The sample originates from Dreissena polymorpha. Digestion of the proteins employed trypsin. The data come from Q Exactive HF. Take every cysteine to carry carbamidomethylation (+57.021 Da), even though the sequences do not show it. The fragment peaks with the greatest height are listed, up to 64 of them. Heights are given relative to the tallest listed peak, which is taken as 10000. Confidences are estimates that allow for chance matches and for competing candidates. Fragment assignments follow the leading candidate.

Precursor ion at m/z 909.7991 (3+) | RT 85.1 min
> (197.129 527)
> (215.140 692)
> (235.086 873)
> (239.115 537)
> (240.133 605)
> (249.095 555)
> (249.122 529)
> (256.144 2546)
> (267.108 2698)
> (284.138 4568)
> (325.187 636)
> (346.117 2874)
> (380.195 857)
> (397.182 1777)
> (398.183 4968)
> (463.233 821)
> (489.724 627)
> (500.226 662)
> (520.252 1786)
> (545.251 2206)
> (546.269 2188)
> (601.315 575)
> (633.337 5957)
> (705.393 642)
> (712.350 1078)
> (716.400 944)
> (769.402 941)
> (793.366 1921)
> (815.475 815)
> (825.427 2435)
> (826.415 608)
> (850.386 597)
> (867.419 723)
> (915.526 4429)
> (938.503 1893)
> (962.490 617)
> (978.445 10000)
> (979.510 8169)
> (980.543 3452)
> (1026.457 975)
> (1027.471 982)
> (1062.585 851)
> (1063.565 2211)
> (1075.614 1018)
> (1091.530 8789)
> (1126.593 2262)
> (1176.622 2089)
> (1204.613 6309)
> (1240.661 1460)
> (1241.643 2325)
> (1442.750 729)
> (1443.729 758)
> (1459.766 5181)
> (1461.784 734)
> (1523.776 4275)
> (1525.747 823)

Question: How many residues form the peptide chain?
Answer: It contains 23 residues.

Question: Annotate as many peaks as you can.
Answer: 769.40: y6; 979.51: y8 +PI; 1126.59: y9 +F; 1240.66: y10 +N; 1523.78: y12 +PW; 267.11: b2 +HE; 463.23: b4 +PV; 520.25: b5 +G; 633.34: b6 +I; 793.37: b7 +C; 397.18: b7 2+; 850.39: b8 +G; 978.45: b9 +Q; 489.72: b9 2+; 1091.53: b10 +I; 546.27: b10 2+; 1204.61: b11 +I; 705.39: y6-CH4SO; 915.53: y8-CH4SO; 962.49: y8-NH3; 1459.77: y12-CH4SO; 249.10: b2-H2O; 239.12: a2; 1176.62: a11; 197.13: internal PV; 215.14: internal TL; 249.12: internal FT; 256.14: internal PW-CO; 284.14: internal PW; 325.19: internal PIN; 346.12: internal CGQ; 398.18: internal PWN; 545.25: internal PWNF

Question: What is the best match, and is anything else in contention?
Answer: HEPVGICGQIIPWNFPINM(ox)FTLK, probability 0.99